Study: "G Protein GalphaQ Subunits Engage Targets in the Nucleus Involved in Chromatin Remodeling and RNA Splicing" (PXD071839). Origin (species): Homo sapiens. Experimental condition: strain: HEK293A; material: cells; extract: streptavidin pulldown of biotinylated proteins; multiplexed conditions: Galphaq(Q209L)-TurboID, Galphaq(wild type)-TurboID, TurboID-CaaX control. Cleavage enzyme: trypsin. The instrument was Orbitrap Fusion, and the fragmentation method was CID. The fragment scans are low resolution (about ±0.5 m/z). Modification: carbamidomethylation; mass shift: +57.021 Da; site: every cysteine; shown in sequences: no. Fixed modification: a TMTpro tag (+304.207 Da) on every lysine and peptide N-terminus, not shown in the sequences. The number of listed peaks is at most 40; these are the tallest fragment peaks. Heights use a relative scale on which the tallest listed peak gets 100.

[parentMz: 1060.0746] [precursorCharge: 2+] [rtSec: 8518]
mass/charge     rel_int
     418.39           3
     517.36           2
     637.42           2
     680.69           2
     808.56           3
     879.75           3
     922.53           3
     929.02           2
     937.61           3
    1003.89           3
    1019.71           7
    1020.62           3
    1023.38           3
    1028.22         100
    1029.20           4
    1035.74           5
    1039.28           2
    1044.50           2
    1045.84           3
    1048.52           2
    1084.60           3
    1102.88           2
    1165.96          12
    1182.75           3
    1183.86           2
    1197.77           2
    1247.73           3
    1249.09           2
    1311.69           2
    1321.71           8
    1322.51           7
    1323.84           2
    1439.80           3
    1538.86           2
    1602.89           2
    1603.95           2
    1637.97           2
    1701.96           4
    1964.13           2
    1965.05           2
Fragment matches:
b7-NH3 1165.96
b6 1035.74
y14 1701.96
b5 922.53
b4 808.56
y9 1084.60
y12 1439.80
b7 1182.75
b1 418.39
y8 937.61
y10 1197.77
b7 13C 1183.86
y13 13C 1603.95
y13 1602.89
y11 1311.69
b2 517.36
Candidate: LVYQNIFTAM(+15.99)QAMIR, 0.60; alternatively LVYQNIFTAMQAM(+15.99)IR, 0.35
Observed mass: 2118.135 Da